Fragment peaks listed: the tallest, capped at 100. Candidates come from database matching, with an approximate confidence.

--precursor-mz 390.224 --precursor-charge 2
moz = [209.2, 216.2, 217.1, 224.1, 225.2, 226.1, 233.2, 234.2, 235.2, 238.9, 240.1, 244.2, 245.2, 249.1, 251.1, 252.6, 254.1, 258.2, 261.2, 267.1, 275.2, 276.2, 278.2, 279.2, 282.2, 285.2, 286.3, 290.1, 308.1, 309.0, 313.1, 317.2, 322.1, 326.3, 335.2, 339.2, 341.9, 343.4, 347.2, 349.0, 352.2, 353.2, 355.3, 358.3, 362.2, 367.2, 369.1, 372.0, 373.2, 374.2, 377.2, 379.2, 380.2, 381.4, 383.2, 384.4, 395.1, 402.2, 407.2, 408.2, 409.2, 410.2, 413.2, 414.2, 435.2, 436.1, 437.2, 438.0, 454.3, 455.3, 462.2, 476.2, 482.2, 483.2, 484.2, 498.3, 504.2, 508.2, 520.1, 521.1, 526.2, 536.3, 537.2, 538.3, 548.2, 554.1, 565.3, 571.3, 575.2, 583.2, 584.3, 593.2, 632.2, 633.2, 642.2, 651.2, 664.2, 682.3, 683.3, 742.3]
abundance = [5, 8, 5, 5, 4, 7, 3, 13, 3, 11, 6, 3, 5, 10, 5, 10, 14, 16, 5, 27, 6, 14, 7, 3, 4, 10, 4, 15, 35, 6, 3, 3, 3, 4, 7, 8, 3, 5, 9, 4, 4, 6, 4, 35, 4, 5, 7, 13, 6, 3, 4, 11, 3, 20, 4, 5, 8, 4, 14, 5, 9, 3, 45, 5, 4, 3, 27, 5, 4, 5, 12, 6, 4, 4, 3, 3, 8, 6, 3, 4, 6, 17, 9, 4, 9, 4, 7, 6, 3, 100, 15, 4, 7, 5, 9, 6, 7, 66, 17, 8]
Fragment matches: 583.2 [y5], 682.3 [y6], 413.2 [y3], 381.4 [precursor-18^2], 683.3 [y6 iso1], 258.2 [y2-18], 584.3 [y5 iso1], 254.1 [b3], 276.2 [y2], 504.2 [b5], 226.1 [a3], 526.2 [y4], 367.2 [b4], 414.2 [y3 iso1]
Sequence: PVGIHEK - near certain
Modified residues: none
Intensity explained: 35%
Cleavages seen: 5 of 6
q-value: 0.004
Protein: DNA gyrase subunit B (gyrB, P05652)
Species: Bacillus subtilis
Cleavage: one end was not made by the enzyme
Order not fixed by the main ion series: E6-K7

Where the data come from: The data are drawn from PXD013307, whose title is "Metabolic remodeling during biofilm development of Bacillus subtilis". Material from Bacillus subtilis subsp. subtilis NCIB 3610 = ATCC 6051 = DSM 10 was analysed. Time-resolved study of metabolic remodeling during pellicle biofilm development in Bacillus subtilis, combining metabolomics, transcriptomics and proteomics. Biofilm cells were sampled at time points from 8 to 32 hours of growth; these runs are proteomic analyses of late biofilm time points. The peptides come from proteins digested with trypsin. Fragmentation type: HCD. MS2 resolution: low (0.5 m/z tolerance).